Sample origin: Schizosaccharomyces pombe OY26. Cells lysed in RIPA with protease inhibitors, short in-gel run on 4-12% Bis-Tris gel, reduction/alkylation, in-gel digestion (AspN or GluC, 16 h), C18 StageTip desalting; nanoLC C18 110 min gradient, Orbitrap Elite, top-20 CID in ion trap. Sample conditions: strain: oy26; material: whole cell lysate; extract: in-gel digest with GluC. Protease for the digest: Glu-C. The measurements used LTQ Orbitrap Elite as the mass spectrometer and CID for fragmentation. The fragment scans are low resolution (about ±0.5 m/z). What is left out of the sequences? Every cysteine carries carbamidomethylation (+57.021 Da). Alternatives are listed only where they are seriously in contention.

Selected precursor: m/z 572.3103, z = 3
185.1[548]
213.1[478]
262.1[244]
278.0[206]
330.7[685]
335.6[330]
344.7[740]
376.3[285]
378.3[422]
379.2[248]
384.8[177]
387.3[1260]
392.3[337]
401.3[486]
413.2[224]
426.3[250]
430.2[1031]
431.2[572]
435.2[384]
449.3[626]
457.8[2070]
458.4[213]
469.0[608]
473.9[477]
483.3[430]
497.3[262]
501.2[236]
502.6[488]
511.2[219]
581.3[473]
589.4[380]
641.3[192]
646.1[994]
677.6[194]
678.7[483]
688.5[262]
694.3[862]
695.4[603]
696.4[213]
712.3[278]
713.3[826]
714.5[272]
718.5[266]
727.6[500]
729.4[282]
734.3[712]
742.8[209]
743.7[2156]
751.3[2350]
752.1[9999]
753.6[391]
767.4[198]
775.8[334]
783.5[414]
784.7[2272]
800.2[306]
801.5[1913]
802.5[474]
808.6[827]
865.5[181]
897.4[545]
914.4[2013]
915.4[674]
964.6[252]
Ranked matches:
- VLSKYPIYGLRYNE [0.99]
Bond coverage: 9 of 13
Neutral mass: 1713.909 Da
Order not shown by the fragments: S3-I7
Annotation: 185.1 a2; 213.1 b2; 262.1 y2; 401.3 b7++; 457.8 y7++; 581.3 y4; 646.1 b11++; 694.3 y5; 727.6 b12++; 751.3 y6; 752.1 y12++; 784.7 b13++; 801.5 b7; 802.5 b7 isotope; 808.6 y13++; 914.4 y7; 915.4 y7 isotope; 964.6 b8